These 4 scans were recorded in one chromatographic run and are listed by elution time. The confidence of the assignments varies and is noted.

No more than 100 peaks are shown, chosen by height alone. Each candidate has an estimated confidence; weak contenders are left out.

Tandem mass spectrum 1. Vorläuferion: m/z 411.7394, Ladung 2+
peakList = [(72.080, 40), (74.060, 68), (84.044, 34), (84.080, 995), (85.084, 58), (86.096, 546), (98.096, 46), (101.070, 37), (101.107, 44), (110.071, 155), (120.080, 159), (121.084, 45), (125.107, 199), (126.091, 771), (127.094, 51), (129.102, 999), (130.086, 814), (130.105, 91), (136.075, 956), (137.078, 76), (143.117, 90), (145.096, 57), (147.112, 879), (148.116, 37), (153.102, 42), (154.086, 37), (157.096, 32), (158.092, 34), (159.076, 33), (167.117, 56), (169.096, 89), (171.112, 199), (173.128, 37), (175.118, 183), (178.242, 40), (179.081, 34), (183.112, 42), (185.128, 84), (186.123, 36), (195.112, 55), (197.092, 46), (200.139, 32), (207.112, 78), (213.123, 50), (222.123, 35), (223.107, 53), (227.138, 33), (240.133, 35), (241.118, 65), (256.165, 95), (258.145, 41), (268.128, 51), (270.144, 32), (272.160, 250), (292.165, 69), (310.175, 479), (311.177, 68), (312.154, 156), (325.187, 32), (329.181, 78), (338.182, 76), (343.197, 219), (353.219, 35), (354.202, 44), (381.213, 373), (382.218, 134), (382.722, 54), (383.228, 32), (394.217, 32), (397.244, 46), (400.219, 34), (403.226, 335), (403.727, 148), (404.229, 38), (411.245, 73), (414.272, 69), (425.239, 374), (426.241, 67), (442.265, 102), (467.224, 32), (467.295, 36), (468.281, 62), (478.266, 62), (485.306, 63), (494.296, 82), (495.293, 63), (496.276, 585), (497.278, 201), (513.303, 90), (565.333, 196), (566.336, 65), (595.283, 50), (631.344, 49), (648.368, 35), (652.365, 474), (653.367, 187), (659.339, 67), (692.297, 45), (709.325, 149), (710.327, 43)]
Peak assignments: y1 +K 147.112; y2 +Y 310.175; y3 +A 381.213; y4 +L 494.296; y5 +A 565.333; y6 +S 652.365; b1 +(ac)-K 171.112; b2 +S 258.145; b3 +A 329.181; b4 +L 442.265; b5 +A 513.303; y1-H2O 129.102; y1-NH3 130.086; y2-H2O 292.165; b2-H2O 240.133; b2-NH3 241.118; b3-NH3 312.154; b4-NH3 425.239; b4-NH3²⁺ 213.123; b5-H2O 495.293; b5-NH3 496.276; b6-NH3 659.339; a1 143.117; a4 414.272; a5 485.306; precursor-NH3²⁺ 403.226; SA internal 159.076; AL internal 185.128; ALA internal 256.165; SAL internal 272.160; SALA internal 343.197; immonium K-NH3 84.080; immonium L/I 86.096; immonium K 101.107; immonium Y 136.075; immonium K-NH3 isotope 85.084; y1-H2O isotope 130.105; immonium Y isotope 137.078; y1 isotope 148.116; y2 isotope 311.177; y3 isotope 382.218; precursor-NH3²⁺ isotope 403.727; precursor-NH3²⁺ 2nd isotope 404.229; b4-NH3 isotope 426.241; b5-NH3 isotope 497.278; y5 isotope 566.336; y6 isotope 653.367
Top candidate: (ac)-KSALAYK, probable, 90%
Intensity explained: 75%
Protein match: Large ribosomal subunit protein uL4 (rplD, A0A0S3UJA6)
Observed mass: 821.464 Da
Order taken from the database: none

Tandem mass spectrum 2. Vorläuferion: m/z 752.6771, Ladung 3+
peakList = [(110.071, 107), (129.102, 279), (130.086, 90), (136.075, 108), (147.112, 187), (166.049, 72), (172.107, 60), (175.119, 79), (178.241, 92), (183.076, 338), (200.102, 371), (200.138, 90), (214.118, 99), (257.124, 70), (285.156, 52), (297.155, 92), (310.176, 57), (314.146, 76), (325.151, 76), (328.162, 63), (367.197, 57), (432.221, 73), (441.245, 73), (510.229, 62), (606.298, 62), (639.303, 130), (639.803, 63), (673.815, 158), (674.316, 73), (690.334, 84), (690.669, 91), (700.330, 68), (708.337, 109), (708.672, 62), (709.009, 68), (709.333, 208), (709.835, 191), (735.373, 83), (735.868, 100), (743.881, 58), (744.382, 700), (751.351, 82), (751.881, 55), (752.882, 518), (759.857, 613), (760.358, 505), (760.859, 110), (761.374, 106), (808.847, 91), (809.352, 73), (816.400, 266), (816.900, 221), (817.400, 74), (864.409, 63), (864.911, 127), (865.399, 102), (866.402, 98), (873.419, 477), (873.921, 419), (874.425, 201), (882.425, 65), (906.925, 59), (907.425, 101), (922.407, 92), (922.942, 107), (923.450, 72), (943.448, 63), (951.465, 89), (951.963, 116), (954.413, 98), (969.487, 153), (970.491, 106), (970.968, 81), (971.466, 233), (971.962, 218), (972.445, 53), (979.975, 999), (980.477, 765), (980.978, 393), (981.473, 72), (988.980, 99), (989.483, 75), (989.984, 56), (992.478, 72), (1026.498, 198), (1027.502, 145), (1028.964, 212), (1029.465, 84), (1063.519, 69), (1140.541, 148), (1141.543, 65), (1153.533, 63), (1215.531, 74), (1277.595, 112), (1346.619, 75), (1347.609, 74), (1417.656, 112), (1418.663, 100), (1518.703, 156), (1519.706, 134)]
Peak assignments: y1 +K 147.112; y2 +Y 310.176; y3 +G 367.197; y8 1026.498; y9 +N 1140.541; y10 +H 1277.595; y10²⁺ 639.303; y13²⁺ +TAS(ph) 808.847; y15²⁺ +NI 922.407; y18²⁺ +GGV 1028.964; b2 +AQ 200.102; b3 +G 257.124; b4 +G 314.146; y1-H2O 129.102; y1-NH3 130.086; y11-H3PO4 1346.619; y11-H3PO4²⁺ 673.815; y12-H3PO4 1417.656; y12-H3PO4²⁺ 709.333; y13-H3PO4 1518.703; y13-H3PO4²⁺ 759.857; y14-H3PO4²⁺ 816.400; y15-H3PO4²⁺ 873.419; y17-H3PO4²⁺ 951.465; y18-H3PO4²⁺ 979.975; b2-NH3 183.076; b6-NH3 510.229; a2 172.107; VN internal 214.118; GGVN internal 328.162; immonium H 110.071; immonium Y 136.075; y10²⁺ isotope 639.803; y11-H3PO4²⁺ isotope 674.316; y12-H3PO4²⁺ isotope 709.835; y13-H3PO4²⁺ isotope 760.358; y13-H3PO4²⁺ 2nd isotope 760.859; y13²⁺ isotope 809.352; y14-H3PO4²⁺ isotope 816.900; y14-H3PO4²⁺ 2nd isotope 817.400; y15-H3PO4²⁺ isotope 873.921; y15-H3PO4²⁺ 2nd isotope 874.425; y17-H3PO4²⁺ isotope 951.963; y18-H3PO4²⁺ isotope 980.477; y18-H3PO4²⁺ 2nd isotope 980.978; y18-H3PO4²⁺ 3rd isotope 981.473; y8 isotope 1027.502; y18²⁺ isotope 1029.465; y9 isotope 1141.543; y12-H3PO4 isotope 1418.663; y13-H3PO4 isotope 1519.706
Top candidate: AQGGVNITAS(ph)HNPREYNGYK, secure, 99%
Intensity explained: 65%
Observed mass: 2255.009 Da
Order taken from the database: A1-Q2, N6-I7, T8-S10, P13-N17

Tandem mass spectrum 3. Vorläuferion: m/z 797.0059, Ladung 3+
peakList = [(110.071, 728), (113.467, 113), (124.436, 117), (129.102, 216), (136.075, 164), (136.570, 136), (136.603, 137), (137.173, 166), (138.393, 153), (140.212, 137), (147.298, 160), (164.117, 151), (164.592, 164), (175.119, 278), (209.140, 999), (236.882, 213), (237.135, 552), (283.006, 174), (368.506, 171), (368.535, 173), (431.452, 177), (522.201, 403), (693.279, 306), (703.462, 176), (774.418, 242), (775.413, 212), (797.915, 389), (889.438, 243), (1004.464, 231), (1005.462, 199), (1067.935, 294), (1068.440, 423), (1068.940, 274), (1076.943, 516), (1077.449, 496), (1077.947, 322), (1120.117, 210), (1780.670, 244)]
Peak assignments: y1 +R 175.119; y7 774.418; y8 +D 889.438; y9 +D 1004.464; y19²⁺ 1076.943; b2 +HV 237.135; b9²⁺ 522.201; b12²⁺ +NLD 693.279; y19-H2O²⁺ 1067.935; y19-NH3²⁺ 1068.440; a2 209.140; immonium H 110.071; immonium Y 136.075; y9 isotope 1005.462; y19-NH3²⁺ isotope 1068.940; y19²⁺ isotope 1077.449; y19²⁺ 2nd isotope 1077.947
Top candidate: HVAGQYAYDNLDDDGEAQTLR with a calcium ion in place of two protons (+37.947 Da) (unlocalised), uncertain, 40%
Observed mass: 2387.996 Da

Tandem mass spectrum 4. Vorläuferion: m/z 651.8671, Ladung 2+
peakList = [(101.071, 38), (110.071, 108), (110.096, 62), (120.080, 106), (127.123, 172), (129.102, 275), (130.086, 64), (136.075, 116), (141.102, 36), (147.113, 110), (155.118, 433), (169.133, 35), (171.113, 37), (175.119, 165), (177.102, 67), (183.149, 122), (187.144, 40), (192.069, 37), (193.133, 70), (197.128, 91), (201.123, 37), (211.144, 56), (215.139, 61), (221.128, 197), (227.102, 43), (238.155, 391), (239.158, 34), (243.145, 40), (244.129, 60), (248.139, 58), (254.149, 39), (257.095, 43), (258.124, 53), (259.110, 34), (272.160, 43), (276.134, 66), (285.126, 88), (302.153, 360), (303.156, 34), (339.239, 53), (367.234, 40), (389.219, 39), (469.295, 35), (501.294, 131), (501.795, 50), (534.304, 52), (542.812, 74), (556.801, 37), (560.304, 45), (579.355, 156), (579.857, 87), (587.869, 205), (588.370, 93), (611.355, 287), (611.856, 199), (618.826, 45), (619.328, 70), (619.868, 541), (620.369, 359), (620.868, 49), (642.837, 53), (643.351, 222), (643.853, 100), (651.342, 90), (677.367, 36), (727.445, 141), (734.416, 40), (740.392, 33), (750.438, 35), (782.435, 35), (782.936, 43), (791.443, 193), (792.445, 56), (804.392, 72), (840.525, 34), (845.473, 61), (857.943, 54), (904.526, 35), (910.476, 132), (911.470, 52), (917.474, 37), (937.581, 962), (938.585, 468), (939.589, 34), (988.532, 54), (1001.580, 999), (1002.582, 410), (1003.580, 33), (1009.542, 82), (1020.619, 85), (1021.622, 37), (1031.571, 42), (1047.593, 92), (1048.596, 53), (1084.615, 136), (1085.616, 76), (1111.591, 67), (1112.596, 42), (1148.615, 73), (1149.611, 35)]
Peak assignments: -
Top candidate: no reliable match
Observed mass: 1301.720 Da

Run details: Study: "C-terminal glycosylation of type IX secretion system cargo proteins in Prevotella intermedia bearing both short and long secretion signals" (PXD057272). The sample was sourced from Prevotella intermedia ATCC 25611 = DSM 20706. Conditions of this sample: strain: ATCC 25611; medium: brain-heart infusion and tryptic soy broth with hemin, vitamin K and cysteine; time: 24 h growth. Proteolysis was carried out with trypsin. The measurements were made on Orbitrap Fusion Lumos.